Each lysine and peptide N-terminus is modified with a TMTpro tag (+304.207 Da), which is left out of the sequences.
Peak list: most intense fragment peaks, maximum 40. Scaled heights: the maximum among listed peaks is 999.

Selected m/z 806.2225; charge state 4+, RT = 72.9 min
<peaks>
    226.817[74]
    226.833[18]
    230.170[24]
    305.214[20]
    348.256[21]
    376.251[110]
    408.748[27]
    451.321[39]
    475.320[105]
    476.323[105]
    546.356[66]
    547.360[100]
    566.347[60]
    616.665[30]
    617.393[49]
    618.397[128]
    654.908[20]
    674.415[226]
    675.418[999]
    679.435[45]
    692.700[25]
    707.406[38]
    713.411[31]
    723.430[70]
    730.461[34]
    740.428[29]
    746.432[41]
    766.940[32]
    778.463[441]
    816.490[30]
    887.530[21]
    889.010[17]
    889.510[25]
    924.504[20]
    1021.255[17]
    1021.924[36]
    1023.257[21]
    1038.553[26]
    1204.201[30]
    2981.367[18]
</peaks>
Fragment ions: 305.214 = whole tag, 408.748 = y4^2+, 451.321 = y1, 566.347 = y2, 654.908 = b6^2+, 679.435 = y3, 723.430 = b7^2+, 816.490 = y4, 887.530 = y5, 889.010 = y14^2+, 889.510 = y14^2+ iso1
Best match: LIDKTEHPGPLPETVVAHLDK (highly likely, 90%)
Theoretical neutral mass: 3220.8641 Da
Precursor mass error: -1.0 ppm
Measured neutral mass: 3220.861 Da
Order taken from the database: L1-E6, P8-V16

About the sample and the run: The enzyme used for digestion was trypsin. The mass spectrometer was Orbitrap Fusion Lumos.